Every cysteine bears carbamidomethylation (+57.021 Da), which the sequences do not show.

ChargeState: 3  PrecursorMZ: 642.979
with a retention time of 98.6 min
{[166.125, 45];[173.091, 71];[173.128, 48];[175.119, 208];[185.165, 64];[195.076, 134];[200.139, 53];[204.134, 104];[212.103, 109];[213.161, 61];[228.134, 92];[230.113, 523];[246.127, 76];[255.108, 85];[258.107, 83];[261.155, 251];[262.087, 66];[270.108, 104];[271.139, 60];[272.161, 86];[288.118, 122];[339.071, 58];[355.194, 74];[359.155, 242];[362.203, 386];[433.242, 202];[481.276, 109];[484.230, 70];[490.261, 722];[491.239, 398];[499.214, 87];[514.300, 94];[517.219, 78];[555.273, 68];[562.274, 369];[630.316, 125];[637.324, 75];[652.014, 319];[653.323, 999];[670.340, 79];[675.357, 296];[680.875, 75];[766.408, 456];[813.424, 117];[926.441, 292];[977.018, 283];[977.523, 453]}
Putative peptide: TQESAIVGNTCLYGATGGK, probability 99%
PTMs: only the fixed ones
Molecular formula: C80H131N23O30S
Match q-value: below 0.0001
Protein: Glutamate synthase [NADPH] large chain (gltB, Q9HUD5)
Protein positions: 1319-1337
Observed mass: 1925.915 Da
Fragment matches: 204.134 (y2) | 261.155 (y3) | 362.203 (y4) | 433.242 (y5) | 490.261 (y6) | 653.323 (y7) | 766.408 (y8) | 926.441 (y9) | 230.113 (b2) | 359.155 (b3) | 517.219 (b5) | 173.091 (y4-NH3^2) | 212.103 (b2-H2O) | 499.214 (b5-H2O) | 185.165 (int. IV-CO) | 213.161 (int. IV) | 258.107 (int. QE) | 262.087 (int. TC) | 270.108 (int. ESA-H2O) | 271.139 (int. VGN) | 272.161 (int. SAI) | 288.118 (int. ESA)

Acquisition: The sample was sourced from Pseudomonas aeruginosa PAO1. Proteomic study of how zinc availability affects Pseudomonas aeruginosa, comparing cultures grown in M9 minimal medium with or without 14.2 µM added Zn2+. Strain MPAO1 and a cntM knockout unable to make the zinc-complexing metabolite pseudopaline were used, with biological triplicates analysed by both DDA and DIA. Conditions of this sample: material: cells; medium: M9 minimal medium; time: 16 h (mid-log phase). Enzymatic digestion was performed using trypsin. MS used: Q Exactive.